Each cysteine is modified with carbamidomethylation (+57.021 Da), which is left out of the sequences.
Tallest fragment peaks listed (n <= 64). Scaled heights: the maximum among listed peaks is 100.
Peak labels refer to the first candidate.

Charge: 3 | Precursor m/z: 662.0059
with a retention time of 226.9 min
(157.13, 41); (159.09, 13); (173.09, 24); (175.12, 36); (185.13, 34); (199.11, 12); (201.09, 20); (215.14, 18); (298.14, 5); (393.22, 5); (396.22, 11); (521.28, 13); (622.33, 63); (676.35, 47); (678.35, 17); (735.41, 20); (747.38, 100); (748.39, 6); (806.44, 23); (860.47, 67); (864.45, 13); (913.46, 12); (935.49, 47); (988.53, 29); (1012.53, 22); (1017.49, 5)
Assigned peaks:
y1 +R	175.12
y3 +AF	393.22
y4 +Q	521.28
y5 +T	622.33
y6 +L	735.41
y7 +E	864.45
y8 +A	935.49
b2 +AL	185.13
a2	157.13
Peptide: ALVSYEGETVAELTQAFR
Confidence: 90%
Alternative assignments: n/a
Modified residues: none; Mass error: +0.5 ppm; Explained intensity: 39%; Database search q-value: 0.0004; From protein: Type II toxin-antitoxin system HicB family antitoxin (PP_3899, Q88G27); Order taken from the database: A1-L2, V3-V10, A16-F17

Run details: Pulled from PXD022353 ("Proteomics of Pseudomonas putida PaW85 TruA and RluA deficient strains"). Sample source (organism): Pseudomonas putida KT2440. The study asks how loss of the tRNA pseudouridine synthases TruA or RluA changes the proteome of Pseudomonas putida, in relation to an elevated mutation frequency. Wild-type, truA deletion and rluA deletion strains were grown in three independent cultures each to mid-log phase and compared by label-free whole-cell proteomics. Experimental condition: strain: PaW85 (KT2440 isogenic); material: whole cells; genotype: rluA deletion; medium: M9 glucose + casamino acids; time: mid-log phase. Digestion protease: trypsin. Data acquired on LTQ Orbitrap XL.